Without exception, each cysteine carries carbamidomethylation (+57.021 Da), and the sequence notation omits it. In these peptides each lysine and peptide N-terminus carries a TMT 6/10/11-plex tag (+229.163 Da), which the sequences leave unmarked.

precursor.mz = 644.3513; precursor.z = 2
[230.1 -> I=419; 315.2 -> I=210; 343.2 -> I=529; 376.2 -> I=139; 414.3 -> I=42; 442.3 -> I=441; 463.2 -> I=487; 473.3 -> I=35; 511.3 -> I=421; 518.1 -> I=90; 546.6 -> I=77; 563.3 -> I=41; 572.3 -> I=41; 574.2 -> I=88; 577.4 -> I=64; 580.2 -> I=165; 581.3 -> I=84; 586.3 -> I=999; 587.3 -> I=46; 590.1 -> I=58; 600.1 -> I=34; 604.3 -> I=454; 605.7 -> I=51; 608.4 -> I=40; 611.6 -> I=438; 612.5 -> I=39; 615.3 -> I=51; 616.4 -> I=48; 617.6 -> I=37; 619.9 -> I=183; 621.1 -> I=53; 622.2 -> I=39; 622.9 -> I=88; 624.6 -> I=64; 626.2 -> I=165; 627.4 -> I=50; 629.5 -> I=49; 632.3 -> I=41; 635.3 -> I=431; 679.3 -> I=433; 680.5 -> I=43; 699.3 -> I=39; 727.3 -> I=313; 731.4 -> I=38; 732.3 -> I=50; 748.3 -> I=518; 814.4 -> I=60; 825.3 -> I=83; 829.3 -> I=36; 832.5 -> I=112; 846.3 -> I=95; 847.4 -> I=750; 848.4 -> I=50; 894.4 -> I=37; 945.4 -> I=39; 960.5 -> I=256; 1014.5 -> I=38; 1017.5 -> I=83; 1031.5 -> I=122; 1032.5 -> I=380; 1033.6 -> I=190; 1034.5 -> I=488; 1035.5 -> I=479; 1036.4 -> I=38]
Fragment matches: 315.2 (a1) | 343.2 (b1) | 376.2 (y1) | 414.3 (a2) | 442.3 (b2) | 463.2 (y2) | 473.3 (y6++) | 511.3 (b3-H3PO4) | 574.2 (y3-H2O) | 635.3 (prec-H2O++) | 679.3 (y4) | 727.3 (b5-H3PO4) | 748.3 (y5-H3PO4) | 814.4 (b6-H3PO4) | 825.3 (b5) | 829.3 (y5-NH3) | 846.3 (y5) | 847.4 (y6-H3PO4) | 848.4 (y6-H3PO4 M+1) | 894.4 (b6-H2O) | 945.4 (y6)
Interpretation: LVS[Phospho]SESK (0.95)
Modified residues: phosphorylation on S3
Formula: C47[13C]8H97N10[15N]2O20P
Calculated monoisotopic mass: 1286.6889 Da
Precursor error: -0.6 ppm
Share of listed intensity explained: 45%
Bond coverage: 5 of 6
Residues whose order the peaks leave open: S4-E5

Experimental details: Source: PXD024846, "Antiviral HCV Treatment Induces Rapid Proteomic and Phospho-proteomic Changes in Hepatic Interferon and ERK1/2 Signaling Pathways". Sample source (organism): Homo sapiens. The study asks how the liver proteome and phosphoproteome change when chronic hepatitis C is treated with direct-acting antivirals. Paired liver biopsies from 8 patients, taken before and immediately after treatment, were TMT-labelled and analysed for global proteins and phosphopeptides. Sample details: material: liver biopsy; clinical group: chronic hepatitis C virus infection; treatment: before and after direct-acting antiviral therapy mixed in TMT plex. Which instrument? Orbitrap Fusion. Low-resolution MS/MS; allow 0.5 m/z on fragment masses.